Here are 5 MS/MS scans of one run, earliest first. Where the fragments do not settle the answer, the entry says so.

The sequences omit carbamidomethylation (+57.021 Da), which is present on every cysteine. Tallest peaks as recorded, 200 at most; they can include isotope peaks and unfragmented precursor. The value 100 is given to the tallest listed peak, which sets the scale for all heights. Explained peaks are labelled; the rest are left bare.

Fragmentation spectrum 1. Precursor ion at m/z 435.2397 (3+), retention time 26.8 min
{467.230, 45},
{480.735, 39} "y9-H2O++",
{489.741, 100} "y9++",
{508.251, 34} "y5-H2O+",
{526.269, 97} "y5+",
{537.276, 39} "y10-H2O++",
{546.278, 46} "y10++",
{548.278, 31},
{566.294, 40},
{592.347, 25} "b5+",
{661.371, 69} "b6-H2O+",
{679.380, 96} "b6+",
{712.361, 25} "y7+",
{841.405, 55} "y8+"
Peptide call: LVLHESVTATPH
Match confidence: 0.99
Intensity explained: 84%
Bond coverage: 6 of 11

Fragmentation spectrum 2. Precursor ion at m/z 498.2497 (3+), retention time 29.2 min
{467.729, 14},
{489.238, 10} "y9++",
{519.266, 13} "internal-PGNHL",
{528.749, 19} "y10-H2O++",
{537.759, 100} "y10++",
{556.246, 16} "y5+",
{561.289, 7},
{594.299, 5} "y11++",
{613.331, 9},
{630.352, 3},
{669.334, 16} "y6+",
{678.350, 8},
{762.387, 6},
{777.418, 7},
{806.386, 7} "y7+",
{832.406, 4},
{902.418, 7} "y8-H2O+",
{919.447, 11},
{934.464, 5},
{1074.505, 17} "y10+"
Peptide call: SFAIPGNHLGQQSH
Match confidence: 0.90
Intensity explained: 74%
Bond coverage: 6 of 13

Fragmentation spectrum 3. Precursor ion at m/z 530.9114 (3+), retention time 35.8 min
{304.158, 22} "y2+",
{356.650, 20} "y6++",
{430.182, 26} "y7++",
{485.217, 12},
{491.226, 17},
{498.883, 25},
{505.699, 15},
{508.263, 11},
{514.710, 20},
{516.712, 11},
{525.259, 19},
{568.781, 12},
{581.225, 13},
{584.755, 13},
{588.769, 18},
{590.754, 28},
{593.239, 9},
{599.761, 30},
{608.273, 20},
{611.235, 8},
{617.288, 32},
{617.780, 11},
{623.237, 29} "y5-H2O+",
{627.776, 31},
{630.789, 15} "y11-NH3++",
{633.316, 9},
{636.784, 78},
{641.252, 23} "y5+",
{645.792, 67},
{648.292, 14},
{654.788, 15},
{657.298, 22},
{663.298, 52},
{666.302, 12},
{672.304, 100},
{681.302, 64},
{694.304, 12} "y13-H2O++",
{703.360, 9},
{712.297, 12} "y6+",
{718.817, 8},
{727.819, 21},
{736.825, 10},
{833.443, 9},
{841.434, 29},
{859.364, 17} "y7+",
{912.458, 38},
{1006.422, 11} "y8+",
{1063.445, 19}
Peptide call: GQAGGLTFFAPSEER and an aluminium ion in place of three protons (+23.958 Da), position not fixed by the fragments
Match confidence: 0.40
Also possible: anything else (0.60)

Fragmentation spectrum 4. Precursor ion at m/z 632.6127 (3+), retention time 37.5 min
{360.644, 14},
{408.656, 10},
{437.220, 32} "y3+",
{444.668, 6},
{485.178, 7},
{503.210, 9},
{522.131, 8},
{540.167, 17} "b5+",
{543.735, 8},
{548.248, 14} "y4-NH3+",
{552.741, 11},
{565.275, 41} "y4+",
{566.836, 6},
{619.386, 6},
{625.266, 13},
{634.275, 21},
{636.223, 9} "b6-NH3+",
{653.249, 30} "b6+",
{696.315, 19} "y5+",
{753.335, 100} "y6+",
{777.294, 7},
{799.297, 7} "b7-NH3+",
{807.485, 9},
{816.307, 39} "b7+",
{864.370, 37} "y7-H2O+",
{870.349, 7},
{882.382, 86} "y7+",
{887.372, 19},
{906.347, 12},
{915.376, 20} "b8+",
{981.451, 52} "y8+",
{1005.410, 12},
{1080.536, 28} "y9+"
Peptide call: SAENNLYVVEGMQFDR with an aluminium ion in place of three protons (+23.958 Da) (unlocalised)
Match confidence: 0.90

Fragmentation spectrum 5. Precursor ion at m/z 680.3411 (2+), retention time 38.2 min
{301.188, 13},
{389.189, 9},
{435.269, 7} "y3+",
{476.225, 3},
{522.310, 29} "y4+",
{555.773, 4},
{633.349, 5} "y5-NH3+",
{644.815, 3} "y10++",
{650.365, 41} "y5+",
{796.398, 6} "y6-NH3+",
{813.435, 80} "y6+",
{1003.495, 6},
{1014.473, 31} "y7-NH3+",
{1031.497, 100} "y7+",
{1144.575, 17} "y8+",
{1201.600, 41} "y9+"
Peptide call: ASGLW(diox)YQSFLR
Match confidence: 0.90
Intensity explained: 91%
Bond coverage: 8 of 10

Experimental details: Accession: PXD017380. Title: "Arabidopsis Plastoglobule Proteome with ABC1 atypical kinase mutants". The material is from Arabidopsis thaliana. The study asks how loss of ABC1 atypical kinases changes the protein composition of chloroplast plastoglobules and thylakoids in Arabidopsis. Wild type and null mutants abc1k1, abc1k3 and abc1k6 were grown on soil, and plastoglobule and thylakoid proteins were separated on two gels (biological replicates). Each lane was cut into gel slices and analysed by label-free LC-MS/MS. Thylakoids pelleted from leaf homogenate; plastoglobules released by sonication and floated on sucrose, lyophilized; SDS-PAGE, lanes cut into 7 or 9 slices, in-gel trypsin digestion; label-free nano-LC-MS/MS on Q Exactive. The sample: strain: Col-0; time: 2.5 weeks growth; medium: soil, 16 hour photoperiod. Digested with trypsin. Mass spectrometer: Q Exactive.